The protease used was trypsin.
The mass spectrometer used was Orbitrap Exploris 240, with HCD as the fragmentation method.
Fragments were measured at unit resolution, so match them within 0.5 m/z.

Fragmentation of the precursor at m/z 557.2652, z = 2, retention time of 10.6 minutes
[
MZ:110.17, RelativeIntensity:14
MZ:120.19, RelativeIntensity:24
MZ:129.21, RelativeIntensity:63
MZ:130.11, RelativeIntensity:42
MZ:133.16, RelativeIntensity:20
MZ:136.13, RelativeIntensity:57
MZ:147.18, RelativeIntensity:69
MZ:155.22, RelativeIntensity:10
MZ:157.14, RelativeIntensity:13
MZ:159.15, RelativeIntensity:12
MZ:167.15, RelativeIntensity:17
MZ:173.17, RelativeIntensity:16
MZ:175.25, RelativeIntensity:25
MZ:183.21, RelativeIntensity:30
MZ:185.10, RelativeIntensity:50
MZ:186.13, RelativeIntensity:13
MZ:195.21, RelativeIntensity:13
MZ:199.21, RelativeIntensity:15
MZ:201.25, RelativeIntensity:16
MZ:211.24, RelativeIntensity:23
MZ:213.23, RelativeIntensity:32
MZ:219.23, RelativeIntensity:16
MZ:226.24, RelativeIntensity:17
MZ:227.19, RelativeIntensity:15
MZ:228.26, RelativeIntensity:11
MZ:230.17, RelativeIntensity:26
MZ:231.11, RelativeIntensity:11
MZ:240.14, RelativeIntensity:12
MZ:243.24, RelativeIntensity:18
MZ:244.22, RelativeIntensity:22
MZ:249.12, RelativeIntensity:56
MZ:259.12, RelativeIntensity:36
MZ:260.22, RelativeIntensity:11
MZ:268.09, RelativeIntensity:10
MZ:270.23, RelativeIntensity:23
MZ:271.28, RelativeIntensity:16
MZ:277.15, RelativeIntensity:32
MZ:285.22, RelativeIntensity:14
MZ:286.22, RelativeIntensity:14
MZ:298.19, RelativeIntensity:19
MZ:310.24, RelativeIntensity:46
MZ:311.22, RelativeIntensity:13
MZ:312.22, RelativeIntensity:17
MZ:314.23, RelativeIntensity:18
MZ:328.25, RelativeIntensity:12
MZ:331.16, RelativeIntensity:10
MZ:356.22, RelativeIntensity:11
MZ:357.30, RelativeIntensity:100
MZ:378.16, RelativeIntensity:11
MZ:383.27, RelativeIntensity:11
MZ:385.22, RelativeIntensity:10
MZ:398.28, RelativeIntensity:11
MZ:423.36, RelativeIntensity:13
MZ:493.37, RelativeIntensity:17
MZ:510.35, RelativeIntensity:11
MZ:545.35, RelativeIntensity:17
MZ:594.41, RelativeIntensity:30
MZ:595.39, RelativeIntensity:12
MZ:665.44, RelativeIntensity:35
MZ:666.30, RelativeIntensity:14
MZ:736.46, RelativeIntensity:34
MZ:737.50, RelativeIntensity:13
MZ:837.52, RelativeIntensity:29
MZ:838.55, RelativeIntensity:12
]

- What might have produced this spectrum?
  1) M(ox)ETAAGNLYK (0.99)

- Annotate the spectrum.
  y1 at 147.18 | y2 at 310.24 | y3 at 423.36 | y5 at 594.41 | y6 at 665.44 | y7 at 736.46 | y8 at 837.52 | b2 at 277.15 | b3 at 378.16 | y1-H2O at 129.21 | b2-H2O at 259.12 | a1 at 120.19 | a2 at 249.12 | immonium Y at 136.13 | y5 13C at 595.39 | y6 13C at 666.30 | y7 13C at 737.50 | y8 13C at 838.55

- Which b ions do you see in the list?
  b2 and b3.

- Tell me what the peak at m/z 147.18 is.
  m/z 147.18 corresponds to y1, i.e. the last residue (K), charge 1+.

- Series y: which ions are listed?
  y1, y2, y3, y5, y6, y7 and y8.

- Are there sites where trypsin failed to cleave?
  Missed cleavages: none.